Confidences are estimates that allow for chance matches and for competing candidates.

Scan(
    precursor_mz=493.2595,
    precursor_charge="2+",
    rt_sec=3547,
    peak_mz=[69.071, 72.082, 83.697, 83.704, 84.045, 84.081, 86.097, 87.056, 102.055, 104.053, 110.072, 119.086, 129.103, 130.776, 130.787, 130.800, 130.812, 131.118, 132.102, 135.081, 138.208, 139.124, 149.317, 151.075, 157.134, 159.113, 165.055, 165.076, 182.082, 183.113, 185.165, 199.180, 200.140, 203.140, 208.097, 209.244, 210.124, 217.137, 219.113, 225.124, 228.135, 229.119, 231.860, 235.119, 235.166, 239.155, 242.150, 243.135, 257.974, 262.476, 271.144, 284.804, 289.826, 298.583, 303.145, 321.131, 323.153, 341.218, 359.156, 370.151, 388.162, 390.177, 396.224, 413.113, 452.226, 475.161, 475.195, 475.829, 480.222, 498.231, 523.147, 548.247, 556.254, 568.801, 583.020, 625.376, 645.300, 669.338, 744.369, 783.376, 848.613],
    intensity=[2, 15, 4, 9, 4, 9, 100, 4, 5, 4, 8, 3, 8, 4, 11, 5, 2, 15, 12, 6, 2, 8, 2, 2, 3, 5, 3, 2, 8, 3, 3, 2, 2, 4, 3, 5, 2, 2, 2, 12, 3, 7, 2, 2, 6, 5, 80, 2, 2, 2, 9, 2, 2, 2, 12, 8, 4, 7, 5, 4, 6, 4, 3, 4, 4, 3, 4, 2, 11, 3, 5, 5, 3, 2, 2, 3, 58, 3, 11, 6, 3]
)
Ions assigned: {"303.15": "y2 +HF", "390.18": "y3 +S", "548.25": "y5 +GT", "645.30": "y6 +P", "323.15": "y6++", "744.37": "y7 +V", "242.15": "b2 +IQ", "341.22": "b3 +V", "225.12": "b2-NH3", "200.14": "int(QV-CO)", "228.14": "int(QV)", "480.22": "int(PGTSH)", "72.08": "imm. V", "84.05": "imm. Q-NH3", "86.10": "imm. L/I", "110.07": "imm. H"}
Rank 1: IQVPGTSHF
Match confidence: very high
Could also be: none in contention
PTMs: none; Calculated mass: 984.5029 Da; Cleavages seen: 5 of 8; From protein: E3 ubiquitin-protein ligase UBR2 (UBR2, Q8IWV8); Species: Homo sapiens

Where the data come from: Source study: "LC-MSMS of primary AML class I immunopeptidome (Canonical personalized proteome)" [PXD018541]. The sample is from Homo sapiens. Recorded for this sample: material: leukemic blasts; clinical group: acute myeloid leukemia; extract: MHC class I peptides. Was there a digestion step? No, the peptides were measured without protease treatment. The measurements were made on Q Exactive HF.